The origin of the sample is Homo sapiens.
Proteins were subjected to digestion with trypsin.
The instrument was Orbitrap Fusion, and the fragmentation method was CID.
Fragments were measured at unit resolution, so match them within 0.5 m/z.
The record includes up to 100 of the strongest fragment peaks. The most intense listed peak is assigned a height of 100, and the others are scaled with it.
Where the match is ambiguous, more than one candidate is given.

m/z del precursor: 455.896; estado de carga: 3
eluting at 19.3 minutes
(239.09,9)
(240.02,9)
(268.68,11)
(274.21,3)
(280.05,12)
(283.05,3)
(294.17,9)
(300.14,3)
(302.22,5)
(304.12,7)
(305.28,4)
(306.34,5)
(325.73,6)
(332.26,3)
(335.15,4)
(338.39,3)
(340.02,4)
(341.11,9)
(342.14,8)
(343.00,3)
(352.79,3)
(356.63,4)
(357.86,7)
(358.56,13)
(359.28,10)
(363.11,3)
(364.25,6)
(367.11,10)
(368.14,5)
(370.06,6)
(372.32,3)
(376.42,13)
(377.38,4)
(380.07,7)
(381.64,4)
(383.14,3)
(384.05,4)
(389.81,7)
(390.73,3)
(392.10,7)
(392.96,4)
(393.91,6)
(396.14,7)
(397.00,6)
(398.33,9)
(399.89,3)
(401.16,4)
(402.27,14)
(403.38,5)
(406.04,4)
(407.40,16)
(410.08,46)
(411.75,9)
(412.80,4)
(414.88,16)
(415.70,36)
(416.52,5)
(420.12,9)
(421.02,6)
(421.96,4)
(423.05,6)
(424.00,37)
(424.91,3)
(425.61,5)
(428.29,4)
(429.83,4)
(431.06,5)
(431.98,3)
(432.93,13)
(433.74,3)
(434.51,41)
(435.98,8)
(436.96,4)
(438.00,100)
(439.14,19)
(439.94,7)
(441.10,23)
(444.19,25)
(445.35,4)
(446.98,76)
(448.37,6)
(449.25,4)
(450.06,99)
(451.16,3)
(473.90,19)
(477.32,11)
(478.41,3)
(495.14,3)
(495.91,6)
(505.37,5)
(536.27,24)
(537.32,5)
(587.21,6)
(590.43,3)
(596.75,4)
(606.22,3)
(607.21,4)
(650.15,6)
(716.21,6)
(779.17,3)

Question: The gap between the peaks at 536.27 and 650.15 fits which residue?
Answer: With a residue mass of 114.04, asparagine (N) matches the gap of 113.88.

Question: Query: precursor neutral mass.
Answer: 1364.666 Da, i.e. (m/z − 1.00728) × 3.

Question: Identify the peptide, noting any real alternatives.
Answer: [+229.1629]-HGYENPTYR
Assignment confidence: 0.99

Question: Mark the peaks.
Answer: y4(2+) 268.68 | b3(2+) 294.17 | b4(2+) 358.56 | b1 367.11 | b5(2+) 415.70 | b2 424.00 | b2 isotope 424.91 | p-H2O(3+) 450.06 | y4 536.27 | y4 isotope 537.32 | y5 650.15 | b4 716.21

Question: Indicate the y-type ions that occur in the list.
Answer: y4 and y5.

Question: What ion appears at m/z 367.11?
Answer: At m/z 367.11: b1, corresponding to the first residue (H), charge 1+.

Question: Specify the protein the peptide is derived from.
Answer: Amyloid beta precursor like protein 1 (APLP1, P51693), residues 636 to 644.